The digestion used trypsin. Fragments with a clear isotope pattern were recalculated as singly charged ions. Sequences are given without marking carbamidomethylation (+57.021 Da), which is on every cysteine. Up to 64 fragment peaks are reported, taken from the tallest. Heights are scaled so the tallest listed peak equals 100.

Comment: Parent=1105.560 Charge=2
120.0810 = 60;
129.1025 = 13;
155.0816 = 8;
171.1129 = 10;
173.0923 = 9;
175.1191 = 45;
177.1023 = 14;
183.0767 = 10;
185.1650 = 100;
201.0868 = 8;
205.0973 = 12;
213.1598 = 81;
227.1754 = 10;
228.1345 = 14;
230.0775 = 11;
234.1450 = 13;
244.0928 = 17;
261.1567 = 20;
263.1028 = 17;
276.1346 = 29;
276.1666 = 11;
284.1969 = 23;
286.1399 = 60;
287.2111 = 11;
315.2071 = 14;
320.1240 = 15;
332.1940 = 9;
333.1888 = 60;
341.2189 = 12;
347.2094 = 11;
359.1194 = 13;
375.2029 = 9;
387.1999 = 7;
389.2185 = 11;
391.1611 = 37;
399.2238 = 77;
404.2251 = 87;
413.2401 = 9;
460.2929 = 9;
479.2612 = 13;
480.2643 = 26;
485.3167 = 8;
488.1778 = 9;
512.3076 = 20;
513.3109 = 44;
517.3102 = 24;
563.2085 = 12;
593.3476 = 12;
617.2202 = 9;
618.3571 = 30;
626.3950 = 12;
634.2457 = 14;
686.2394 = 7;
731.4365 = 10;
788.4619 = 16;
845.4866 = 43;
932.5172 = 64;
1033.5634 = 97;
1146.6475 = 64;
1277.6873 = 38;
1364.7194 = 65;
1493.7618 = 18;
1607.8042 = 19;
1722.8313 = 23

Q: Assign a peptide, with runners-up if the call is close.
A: IVAGFDNESMLTSGGLTIAGTR
Assignment confidence: 99%
Other contenders: nothing close

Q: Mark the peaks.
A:
Imm-F	120.0810
int VA	171.1129
y1	175.1191
int GF-CO	177.1023
a2	185.1650
int GF	205.0973
b2	213.1598
int VAG	228.1345
int DN	230.0775
int NE	244.0928
int FD	263.1028
int AGF	276.1346
y2	276.1666
b3	284.1969
int GFD	320.1240
y3	333.1888
b4	341.2189
int DNE	359.1194
int VAGF	375.2029
y4-NH3	387.1999
int AGFD	391.1611
y4	404.2251
y5	517.3102
y6	618.3571
y7	731.4365
y8	788.4619
y9	845.4866
y10	932.5172
y11	1033.5634
y12	1146.6475
y13	1277.6873
y14	1364.7194
y15	1493.7618
y16	1607.8042
y17	1722.8313

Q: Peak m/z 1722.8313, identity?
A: mz=1722.8313; ion=y17; description=the last 17 residues (DNESMLTSGGLTIAGTR), charge 1+

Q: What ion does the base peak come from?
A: m/z 185.1650: a2, the first 2 residues (IV), charge 1+, minus CO.

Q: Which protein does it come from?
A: Profilin (LOC118273211, I7G0X7, Spodoptera frugiperda), residues 46 to 67.